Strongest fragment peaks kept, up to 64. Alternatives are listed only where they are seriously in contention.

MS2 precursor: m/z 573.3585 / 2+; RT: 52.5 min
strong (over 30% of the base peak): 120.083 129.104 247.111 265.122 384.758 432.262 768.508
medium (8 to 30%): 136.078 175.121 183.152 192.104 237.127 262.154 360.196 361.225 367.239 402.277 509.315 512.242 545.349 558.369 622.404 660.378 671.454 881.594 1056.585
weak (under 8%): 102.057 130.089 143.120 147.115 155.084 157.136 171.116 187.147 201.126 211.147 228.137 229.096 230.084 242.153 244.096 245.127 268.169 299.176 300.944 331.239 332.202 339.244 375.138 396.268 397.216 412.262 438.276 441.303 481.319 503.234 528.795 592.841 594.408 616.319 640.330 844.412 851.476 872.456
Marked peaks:
ion	m/z
y1 +K	147.115
y3 +AI	331.239
y4 +A	402.277
y6 +GV	558.369
y7 +I	671.454
y8 +P	768.508
y8 2+	384.758
y9 +I	881.594
y9 2+	441.303
b2 +YT	265.122
y1-H2O	129.104
y1-NH3	130.089
b2-H2O	247.111
b3-H2O	360.196
a2	237.127
internal IG-CO	143.120
internal IG	171.116
internal IP-CO	183.152
internal IP	211.147
internal GVA	228.137
internal VAA	242.153
internal PIG	268.169
internal GVAA	299.176
internal PIGV	367.239
internal PIGVA	438.276
internal PIGVAA	509.315
imm. Y	136.078
Likeliest peptide: YTIPIGVAAIK
Estimated confidence: high, 99%
Modifications: none
Molecular formula: C55H92N12O14
Precursor error: +14.7 ppm
Intensity explained: 60%
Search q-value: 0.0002
Observed mass: 1144.702 Da
Order not fixed by the main ion series: Y1-T2, G6-V7, A9-I10
Looks chimeric with: KNEMINNFIKPGLEDLAVSR (4+, m/z 572.82): y1 175.121, y2 262.154, y3 361.225, y4 432.262, b4 503.234, y5 545.349, b5 616.319, y6 660.378, b7 844.412, y10 1056.585

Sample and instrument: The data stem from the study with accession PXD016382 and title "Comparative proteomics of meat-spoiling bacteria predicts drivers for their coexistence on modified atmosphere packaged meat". The sample: material: bacterial cells; medium: meat simulation medium; time: exponential growth phase. enzyme=trypsin. Acquired on Q Exactive HF-X with HCD.